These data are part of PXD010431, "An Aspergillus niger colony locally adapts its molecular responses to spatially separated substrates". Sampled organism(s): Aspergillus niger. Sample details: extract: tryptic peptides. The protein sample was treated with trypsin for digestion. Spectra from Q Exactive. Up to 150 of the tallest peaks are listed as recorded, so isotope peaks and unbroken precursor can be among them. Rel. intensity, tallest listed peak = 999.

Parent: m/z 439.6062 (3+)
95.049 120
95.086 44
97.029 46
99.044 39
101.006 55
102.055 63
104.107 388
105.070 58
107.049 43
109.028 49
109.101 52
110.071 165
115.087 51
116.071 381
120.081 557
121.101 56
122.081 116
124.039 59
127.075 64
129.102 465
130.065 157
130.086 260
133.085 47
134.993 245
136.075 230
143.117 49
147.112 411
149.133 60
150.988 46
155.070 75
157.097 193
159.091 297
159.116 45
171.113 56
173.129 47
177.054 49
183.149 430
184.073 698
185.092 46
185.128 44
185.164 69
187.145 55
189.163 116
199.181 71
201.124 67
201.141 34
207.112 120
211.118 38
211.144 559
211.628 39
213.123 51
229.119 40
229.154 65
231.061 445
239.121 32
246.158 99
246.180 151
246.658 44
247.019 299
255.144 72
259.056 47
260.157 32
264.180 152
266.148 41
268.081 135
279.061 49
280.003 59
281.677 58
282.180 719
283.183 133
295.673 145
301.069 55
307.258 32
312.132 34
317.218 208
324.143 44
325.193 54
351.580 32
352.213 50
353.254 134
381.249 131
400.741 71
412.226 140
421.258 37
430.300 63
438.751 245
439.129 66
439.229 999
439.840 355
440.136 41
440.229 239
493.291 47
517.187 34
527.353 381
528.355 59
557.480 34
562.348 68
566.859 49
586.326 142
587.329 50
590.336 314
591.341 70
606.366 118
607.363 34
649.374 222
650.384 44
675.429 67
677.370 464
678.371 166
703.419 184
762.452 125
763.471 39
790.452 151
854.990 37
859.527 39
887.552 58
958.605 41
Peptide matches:
- SPARPPAIPLAVK	99%
Modified residues: none; Formula: C61H105N17O15; Calculated mass: 1315.7976 Da; Mass error: -0.6 ppm; Bond coverage: 9 of 12; Termini: one end was not made by the enzyme; Order taken from the database: S1-P2, A3-R4, P6-A7
Explained peaks: 129.102 is y1-H2O; 130.086 is y1-NH3; 147.112 is y1; 157.097 is a2; 185.092 is b2; 229.154 is y2-NH3; 246.180 is y2; 255.144 is b5 2+; 264.180 is y5 2+; 266.148 is int(PPA); 282.180 is int(PAI); 283.183 is int(PAI) iso1; 317.218 is y3; 381.249 is int(PLAV); 412.226 is b4; 430.300 is y4; 527.353 is y5; 528.355 is y5 iso1; 566.859 is y11 2+; 590.336 is int(PARPPA); 591.341 is int(PARPPA) iso1; 649.374 is a7; 677.370 is b7; 678.371 is b7 iso1; 790.452 is b8